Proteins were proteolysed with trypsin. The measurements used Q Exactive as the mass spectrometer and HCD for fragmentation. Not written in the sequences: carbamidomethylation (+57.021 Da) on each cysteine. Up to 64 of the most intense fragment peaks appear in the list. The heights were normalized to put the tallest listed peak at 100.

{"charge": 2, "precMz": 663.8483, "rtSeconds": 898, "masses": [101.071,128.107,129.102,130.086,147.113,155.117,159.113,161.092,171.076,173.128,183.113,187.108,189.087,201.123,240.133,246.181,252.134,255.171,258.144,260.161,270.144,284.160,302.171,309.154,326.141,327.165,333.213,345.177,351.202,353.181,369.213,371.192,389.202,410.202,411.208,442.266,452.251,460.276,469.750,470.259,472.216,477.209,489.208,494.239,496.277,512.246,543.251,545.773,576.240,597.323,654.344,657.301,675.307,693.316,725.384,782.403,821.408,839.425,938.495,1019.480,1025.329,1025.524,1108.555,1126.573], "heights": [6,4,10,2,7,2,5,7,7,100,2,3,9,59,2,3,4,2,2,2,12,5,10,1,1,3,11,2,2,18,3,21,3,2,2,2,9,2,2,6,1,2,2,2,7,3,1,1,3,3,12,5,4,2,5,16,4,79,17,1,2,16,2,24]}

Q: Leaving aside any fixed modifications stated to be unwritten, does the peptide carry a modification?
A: Modifications to report: none.

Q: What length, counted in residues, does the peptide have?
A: Residue count: 14.

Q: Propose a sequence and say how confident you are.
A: TVTSVGGAGTYSVK (prob. 99%)

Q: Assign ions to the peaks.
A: 129.102 [y1-H2O], 130.086 [y1-NH3], 147.113 [y1], 159.113 [int. SV-CO], 161.092 [int. TS-CO], 171.076 [int. TS-H2O], 173.128 [a2], 183.113 [b2-H2O], 187.108 [int. SV], 189.087 [int. TS], 201.123 [b2], 246.181 [y2], 284.160 [b3-H2O], 302.171 [b3], 333.213 [y3], 345.177 [int. TSVG], 371.192 [b4-H2O], 389.202 [b4], 411.208 [y9-H2O++], 469.750 [y10++], 470.259 [b5-H2O], 496.277 [y4], 597.323 [y5], 654.344 [y6], 725.384 [y7], 782.403 [y8], 821.408 [y9-H2O], 839.425 [y9], 938.495 [y10], 1025.524 [y11], 1108.555 [y12-H2O], 1126.573 [y12]

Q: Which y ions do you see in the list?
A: y1, y2, y3, y4, y5, y6, y7, y8, y9, y10, y11 and y12.

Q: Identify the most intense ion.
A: The ion a2 accounts for m/z 173.128: the first 2 residues (TV), charge 1+, minus CO.

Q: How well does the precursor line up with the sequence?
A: A theoretical m/z of 663.8486 puts the error at -0.5 ppm.

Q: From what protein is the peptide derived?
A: Subtilisin-like protease SBT1.7 (SBT1.7, O65351, Arabidopsis thaliana), residues 678 to 691; the same sequence is also encoded elsewhere (other genes: 4).